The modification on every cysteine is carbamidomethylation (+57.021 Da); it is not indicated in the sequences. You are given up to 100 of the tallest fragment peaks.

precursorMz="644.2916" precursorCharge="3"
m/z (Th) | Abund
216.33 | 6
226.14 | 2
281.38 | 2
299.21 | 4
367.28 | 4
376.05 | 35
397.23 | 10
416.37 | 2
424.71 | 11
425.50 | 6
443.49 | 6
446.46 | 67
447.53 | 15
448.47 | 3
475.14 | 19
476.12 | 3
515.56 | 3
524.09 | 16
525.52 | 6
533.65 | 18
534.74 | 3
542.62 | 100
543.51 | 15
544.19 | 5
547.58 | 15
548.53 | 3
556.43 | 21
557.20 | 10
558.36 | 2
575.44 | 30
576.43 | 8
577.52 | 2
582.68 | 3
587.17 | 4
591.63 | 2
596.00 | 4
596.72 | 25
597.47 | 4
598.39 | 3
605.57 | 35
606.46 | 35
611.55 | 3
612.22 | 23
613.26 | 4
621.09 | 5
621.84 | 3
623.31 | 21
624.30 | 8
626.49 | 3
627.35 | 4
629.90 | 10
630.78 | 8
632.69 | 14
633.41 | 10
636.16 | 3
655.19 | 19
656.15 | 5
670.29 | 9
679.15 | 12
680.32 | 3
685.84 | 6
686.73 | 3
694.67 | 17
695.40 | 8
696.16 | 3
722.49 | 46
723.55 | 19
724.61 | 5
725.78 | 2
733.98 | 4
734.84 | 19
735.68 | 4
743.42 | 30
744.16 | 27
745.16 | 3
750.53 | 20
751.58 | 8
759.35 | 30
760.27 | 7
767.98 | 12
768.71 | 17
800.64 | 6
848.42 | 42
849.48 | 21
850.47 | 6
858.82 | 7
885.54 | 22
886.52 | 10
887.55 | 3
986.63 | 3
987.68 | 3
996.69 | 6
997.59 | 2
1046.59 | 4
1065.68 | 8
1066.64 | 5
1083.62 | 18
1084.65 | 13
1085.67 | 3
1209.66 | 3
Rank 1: SKT(ph)PEPQPTYFEPSSR 0.60; S(ph)KTPEPQPTYFEPSSR 0.35
Neutral mass: 1929.853 Da
Marked peaks for the first candidate: b2 = 216.33 | b3-H3PO4 = 299.21 | b7-H3PO4++ = 376.05 | b3 = 397.23 | b7++ or b8-H3PO4++ = 424.71 | y4 = 446.46 | y4 isotope = 447.53 | b9-H3PO4++ = 475.14 | b9++ = 524.09 | y9++ = 542.62 | b10-H3PO4++ = 556.43 | y5 = 575.44 | y5 isotope = 576.43 | b10++ = 605.57 | b5 = 623.31 | b5 isotope = 624.30 | b11-H3PO4++ = 629.90 | y11++ = 655.19 | b11++ = 679.15 | b12-H3PO4++ = 694.67 | y6 = 722.49 | y6 isotope = 723.55 | b12++ = 743.42 | b7-H3PO4 = 750.53 | b7-H3PO4 isotope = 751.58 | y13++ = 767.98 | b7 = 848.42 | b7 isotope = 849.48 | y7 = 885.54 | y7 isotope = 886.52 | y8 = 986.63 | b9 = 1046.59 | y9 = 1083.62 | y9 isotope = 1084.65 | b10 = 1209.66

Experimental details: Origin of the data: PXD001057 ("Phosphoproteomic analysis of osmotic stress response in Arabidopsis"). The biological source of the sample is Arabidopsis thaliana. Recorded for this sample: strain: Columbia-0; genotype: wild type; time: 10 d growth, 5 min treatment; medium: modified Murashige and Skoog liquid medium with 1% sucrose; extract: soluble fraction, phosphopeptides enriched by TiO2; fraction: SCX fraction 8. The instrument was LTQ Orbitrap. MS2 resolution: low (0.5 m/z tolerance).